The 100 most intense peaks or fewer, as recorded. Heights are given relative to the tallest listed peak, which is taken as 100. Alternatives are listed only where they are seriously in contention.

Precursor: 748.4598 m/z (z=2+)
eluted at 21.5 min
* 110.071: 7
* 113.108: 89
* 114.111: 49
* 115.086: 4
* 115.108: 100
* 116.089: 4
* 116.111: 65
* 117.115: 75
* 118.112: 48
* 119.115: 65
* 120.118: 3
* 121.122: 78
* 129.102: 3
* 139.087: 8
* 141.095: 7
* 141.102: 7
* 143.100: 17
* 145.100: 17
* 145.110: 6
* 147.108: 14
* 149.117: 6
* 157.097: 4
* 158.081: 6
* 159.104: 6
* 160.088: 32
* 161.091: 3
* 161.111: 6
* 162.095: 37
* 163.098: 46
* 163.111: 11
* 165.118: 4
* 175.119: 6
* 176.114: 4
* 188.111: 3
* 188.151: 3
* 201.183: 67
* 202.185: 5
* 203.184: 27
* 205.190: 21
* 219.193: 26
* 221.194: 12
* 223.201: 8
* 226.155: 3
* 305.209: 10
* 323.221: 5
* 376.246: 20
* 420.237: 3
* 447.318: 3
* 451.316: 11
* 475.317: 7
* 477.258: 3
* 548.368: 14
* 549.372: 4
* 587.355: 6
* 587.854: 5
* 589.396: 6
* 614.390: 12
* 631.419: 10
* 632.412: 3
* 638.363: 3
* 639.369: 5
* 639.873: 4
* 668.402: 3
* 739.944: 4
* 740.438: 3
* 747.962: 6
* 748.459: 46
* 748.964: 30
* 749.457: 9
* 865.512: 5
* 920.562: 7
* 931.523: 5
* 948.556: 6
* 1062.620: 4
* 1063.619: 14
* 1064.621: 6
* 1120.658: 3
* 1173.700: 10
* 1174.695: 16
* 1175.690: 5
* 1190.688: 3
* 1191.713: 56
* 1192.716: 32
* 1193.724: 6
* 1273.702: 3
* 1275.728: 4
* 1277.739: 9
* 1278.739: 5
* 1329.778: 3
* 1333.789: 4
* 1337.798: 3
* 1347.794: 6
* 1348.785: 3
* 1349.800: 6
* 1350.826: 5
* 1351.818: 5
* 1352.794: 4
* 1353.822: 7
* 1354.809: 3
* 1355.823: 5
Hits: {"(itraq8)-AVRPGYPK(itraq8)": "90%"}
Elemental formula: C55[13C]14H114N18[15N]2O16
Monoisotopic mass: 1494.9132 Da
Share of listed intensity explained: 51%
Bonds covered: 5 of 7
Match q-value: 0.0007
Protein match: Vitronectin (VTN, P04004)
Location: 187-194
Species: Homo sapiens
Observed mass: 1494.905 Da
Ion assignments:
115.108	reporter
113.108	reporter
121.122	reporter
117.115	reporter
116.111	reporter
119.115	reporter
114.111	reporter
118.112	reporter
748.459	precursor++
748.964	precursor++ isotope
376.246	b1
548.368	y2
614.390	b3-NH3
451.316	y1
631.419	b3
920.562	a6
475.317	b2
948.556	b6
865.512	y5
931.523	b6-NH3
739.944	precursor-NH3++
549.372	y2 isotope
120.118	reporter
1120.658	y7
447.318	a2

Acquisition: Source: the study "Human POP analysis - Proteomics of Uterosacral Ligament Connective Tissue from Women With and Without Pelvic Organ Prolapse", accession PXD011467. The material is from Homo sapiens. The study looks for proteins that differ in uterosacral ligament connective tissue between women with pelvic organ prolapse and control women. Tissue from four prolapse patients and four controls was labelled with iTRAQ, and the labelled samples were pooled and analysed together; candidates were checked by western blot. Sample details: material: uterosacral ligament connective tissue. Proteins were cut into peptides with trypsin. Acquired on Q Exactive.